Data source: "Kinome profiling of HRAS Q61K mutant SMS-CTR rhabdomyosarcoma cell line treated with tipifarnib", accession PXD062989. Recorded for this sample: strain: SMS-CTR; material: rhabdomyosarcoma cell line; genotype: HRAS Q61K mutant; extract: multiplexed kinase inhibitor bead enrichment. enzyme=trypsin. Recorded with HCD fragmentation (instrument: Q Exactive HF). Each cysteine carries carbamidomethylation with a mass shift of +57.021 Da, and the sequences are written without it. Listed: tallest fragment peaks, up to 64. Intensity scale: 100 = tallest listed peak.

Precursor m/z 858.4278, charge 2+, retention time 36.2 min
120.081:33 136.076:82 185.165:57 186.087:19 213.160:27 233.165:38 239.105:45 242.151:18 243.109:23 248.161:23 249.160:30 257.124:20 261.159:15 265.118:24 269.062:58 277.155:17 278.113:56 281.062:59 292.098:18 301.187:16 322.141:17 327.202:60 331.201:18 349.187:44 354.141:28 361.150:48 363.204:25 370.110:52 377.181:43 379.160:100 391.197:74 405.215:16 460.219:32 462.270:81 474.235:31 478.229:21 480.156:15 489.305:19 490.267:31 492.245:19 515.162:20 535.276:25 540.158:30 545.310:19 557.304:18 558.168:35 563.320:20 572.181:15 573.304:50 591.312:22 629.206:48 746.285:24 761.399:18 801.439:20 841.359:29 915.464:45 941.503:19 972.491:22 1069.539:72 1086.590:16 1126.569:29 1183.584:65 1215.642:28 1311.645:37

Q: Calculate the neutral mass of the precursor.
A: 1714.841 Da, i.e. (m/z − 1.00728) × 2.

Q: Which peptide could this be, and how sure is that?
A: {"LYQGAGGPGPGGFGAQGPK": "secure"}

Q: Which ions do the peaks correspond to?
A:
120.081,imm(F)
136.076,imm(Y)
186.087,int GAG
243.109,int GAGG
249.160,a2
257.124,int QGA
277.155,b2
301.187,y3
405.215,b3
478.229,y11-NH3++
535.276,y12++
557.304,y6
761.399,y8
915.464,y10
972.491,y11
1069.539,y12
1126.569,y13
1183.584,y14
1311.645,y16

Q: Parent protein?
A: Heat shock 70 kDa protein 1A (HSPA1A, P0DMV8), residues 610 to 628.

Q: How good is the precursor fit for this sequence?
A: From the calculated m/z, 858.4286, an error of -1.0 ppm follows.

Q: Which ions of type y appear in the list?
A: y3, y6, y8, y10, y11, y12, y13, y14 and y16.